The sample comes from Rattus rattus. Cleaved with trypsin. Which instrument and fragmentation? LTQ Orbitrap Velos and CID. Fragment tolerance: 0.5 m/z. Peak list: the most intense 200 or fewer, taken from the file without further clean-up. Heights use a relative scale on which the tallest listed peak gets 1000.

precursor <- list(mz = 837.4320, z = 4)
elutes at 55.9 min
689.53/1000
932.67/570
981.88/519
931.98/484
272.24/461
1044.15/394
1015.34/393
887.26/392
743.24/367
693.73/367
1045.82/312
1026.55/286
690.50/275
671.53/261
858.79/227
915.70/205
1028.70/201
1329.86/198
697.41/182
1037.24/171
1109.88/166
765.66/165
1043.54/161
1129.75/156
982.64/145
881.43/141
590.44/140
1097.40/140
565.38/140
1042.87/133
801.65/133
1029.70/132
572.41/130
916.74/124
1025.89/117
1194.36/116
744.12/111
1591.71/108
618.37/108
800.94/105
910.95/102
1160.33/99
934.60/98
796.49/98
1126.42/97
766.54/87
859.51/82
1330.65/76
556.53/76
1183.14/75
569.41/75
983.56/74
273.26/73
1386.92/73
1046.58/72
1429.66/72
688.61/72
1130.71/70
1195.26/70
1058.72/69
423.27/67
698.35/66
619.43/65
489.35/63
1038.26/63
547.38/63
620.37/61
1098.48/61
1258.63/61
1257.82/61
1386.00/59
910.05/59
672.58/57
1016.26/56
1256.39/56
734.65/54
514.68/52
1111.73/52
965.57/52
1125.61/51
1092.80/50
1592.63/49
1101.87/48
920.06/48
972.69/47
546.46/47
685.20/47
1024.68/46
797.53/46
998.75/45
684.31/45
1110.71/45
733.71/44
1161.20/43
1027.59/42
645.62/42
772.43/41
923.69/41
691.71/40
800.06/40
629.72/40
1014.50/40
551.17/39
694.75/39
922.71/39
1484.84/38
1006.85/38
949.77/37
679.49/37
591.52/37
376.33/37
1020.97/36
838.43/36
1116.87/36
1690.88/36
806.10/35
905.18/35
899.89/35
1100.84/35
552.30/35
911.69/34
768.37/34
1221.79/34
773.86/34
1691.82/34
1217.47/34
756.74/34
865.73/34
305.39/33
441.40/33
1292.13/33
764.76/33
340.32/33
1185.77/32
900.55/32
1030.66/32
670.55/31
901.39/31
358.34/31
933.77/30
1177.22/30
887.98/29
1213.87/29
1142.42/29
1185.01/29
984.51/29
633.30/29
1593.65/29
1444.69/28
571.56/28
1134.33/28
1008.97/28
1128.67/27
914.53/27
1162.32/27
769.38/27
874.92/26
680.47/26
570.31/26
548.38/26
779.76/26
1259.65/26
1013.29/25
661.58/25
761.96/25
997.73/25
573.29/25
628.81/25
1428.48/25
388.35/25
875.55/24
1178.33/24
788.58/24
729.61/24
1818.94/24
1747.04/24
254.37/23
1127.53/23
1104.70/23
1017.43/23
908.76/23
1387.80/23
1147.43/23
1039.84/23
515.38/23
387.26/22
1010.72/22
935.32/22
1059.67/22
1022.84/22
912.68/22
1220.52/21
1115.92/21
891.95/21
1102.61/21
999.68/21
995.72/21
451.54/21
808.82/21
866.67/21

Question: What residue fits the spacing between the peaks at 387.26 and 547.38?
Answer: The two peaks differ by 160.12; this matches cysteine (C) with carbamidomethylation, residue mass 160.03.

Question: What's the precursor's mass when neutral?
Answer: A neutral mass of 3345.699 Da follows from (m/z − 1.00728) × 4.

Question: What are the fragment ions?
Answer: 272.24 is y2, 387.26 is y3, 547.38 is y4, 618.37 is y5, 1097.40 is y9, 765.66 is y10^2, 800.94 is y11^2, 858.79 is y12^2, 931.98 is y13^2, 981.88 is y14^2, 1045.82 is y15^2, 697.41 is y15^3, 1109.88 is y16^2, 1160.33 is y17^2, 887.26 is y20^3, 376.33 is b1, 489.35 is b2, 590.44 is b3, 689.53 is b4, 915.70 is b6, 1028.70 is b7, 1129.75 is b8, 565.38 is b8^2, 1257.82 is b9, 693.73 is b10^2, 1484.84 is b11, 743.24 is b11^2, 1747.04 is b13, 572.41 is b3-18, 671.53 is b4-18, 1010.72 is b7-18, 1111.73 is b8-18, 1329.86 is y20^2 or b18^2, 548.38 is y4 iso1, 573.29 is b3-18 iso1, 591.52 is b3 iso1, 672.58 is b4-18 iso1, 690.50 is b4 iso1, 916.74 is b6 iso1, 1029.70 is b7 iso1, 1098.48 is y9 iso1, 1130.71 is b8 iso1

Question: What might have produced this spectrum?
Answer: [iTRAQ8plex]-ALTVPELTQQVFDAK[iTRAQ8plex]NM[Oxidation]M[Oxidation]AAC[Carbamidomethyl]DPR, very high

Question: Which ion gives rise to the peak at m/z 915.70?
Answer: m/z 915.70 is assigned as b6, that is, the first 6 residues (ALTVPE), charge 1+.

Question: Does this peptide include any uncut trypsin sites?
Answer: The number of missed sites is 1: after K15.

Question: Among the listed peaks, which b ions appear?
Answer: b1, b2, b3, b4, b6, b7, b8, b9, b10, b11 and b13.

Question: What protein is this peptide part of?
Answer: Tubulin beta-5 chain (Tubb5, P69897, Rattus norvegicus), residues 283 to 306.